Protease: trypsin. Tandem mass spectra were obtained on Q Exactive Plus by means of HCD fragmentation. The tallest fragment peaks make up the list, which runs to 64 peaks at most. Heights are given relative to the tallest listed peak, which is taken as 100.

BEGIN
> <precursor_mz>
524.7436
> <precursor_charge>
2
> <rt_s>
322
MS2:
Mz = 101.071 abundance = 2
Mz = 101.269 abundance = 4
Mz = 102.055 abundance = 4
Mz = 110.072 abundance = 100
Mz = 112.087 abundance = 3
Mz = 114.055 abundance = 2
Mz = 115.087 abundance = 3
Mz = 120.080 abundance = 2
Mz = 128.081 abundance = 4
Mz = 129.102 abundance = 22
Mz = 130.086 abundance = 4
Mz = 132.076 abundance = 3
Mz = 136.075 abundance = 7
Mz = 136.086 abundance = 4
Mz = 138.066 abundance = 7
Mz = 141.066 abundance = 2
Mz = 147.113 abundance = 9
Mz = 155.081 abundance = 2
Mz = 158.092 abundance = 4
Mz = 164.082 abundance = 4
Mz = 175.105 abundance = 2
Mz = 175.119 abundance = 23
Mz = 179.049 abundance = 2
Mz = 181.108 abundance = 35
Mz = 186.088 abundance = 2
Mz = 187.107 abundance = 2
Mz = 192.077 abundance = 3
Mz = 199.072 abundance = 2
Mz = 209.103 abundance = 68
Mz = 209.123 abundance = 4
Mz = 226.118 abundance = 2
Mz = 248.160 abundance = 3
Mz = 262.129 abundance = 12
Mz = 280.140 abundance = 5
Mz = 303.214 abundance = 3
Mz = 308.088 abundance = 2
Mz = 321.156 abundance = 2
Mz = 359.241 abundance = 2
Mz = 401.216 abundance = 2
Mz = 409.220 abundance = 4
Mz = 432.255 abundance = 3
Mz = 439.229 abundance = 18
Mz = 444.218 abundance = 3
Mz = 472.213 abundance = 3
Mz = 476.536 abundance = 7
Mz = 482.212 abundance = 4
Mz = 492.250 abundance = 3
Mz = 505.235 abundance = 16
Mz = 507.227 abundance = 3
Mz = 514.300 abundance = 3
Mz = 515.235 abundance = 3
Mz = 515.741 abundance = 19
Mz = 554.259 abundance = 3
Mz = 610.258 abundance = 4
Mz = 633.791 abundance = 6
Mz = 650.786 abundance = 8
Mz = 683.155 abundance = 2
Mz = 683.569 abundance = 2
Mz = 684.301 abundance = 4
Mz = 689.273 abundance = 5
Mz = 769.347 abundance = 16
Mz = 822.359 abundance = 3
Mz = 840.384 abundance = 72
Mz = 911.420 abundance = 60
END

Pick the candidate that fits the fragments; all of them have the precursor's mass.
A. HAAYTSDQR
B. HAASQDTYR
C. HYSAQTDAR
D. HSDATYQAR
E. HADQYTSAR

Final answer: B, HAASQDTYR. Matches (b and y ions) = 7 for A, 9 for B, 2 for C, 2 for D and 4 for E.

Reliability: 0.99
Peak labels:
101.07 Imm-Q
110.07 Imm-H
112.09 Imm-R-17
136.08 Imm-Y
158.09 y1-17
175.12 y1
181.11 a2
209.10 b2
262.13 b3-18
280.14 b3
321.16 y2-17
439.23 y3
515.74 precursor-18^2+
554.26 y4
610.26 b6
769.35 y6
840.38 y7
911.42 y8